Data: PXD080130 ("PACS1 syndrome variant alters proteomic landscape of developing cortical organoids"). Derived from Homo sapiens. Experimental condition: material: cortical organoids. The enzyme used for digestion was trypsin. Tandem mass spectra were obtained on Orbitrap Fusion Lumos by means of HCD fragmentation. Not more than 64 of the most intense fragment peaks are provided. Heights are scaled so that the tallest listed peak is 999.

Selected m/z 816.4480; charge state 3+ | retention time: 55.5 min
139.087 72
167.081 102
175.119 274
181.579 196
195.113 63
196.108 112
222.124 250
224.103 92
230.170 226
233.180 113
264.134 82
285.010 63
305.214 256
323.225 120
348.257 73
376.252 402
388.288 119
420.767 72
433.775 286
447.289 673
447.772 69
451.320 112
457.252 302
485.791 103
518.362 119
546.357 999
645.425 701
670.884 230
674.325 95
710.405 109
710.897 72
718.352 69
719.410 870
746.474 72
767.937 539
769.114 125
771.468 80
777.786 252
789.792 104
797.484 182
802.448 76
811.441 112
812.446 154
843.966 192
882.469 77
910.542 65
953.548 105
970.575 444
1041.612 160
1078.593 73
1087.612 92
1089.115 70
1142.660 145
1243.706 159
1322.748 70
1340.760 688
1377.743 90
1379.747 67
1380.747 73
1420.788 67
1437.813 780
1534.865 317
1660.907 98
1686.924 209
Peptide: [TMTpro]-AAVVTS[Phospho]PPPTTAPHK[TMTpro]ER
Match probability: 99%
Mods: a TMTpro tag on the N-terminus, phosphorylation on S6 and a TMTpro tag on K15 | Formula: C93[13C]14H178N25[15N]4O33P | Matched intensity: 65% | Bond coverage: 13 of 16 | Organism: Homo sapiens | Residues the ladder does not order: P13-E16
Matched peaks: 175.12 = y1, 195.11 = PP internal, 305.21 = tag ion, 348.26 = a1, 376.25 = b1, 447.29 = b2, 485.79 = y5^2, 518.36 = a3, 546.36 = b3, 645.43 = b4, 670.88 = y9^2, 710.41 = y10-H2O^2, 710.90 = y10-NH3^2, 719.41 = y10^2, 746.47 = b5, 767.94 = y11^2, 802.45 = y12-H3PO4^2, 953.55 = y5-NH3, 970.58 = y5, 1041.61 = y6, 1142.66 = y7, 1243.71 = y8, 1322.75 = y9-H2O, 1340.76 = y9, 1420.79 = y10-NH3, 1437.81 = y10, 1534.87 = y11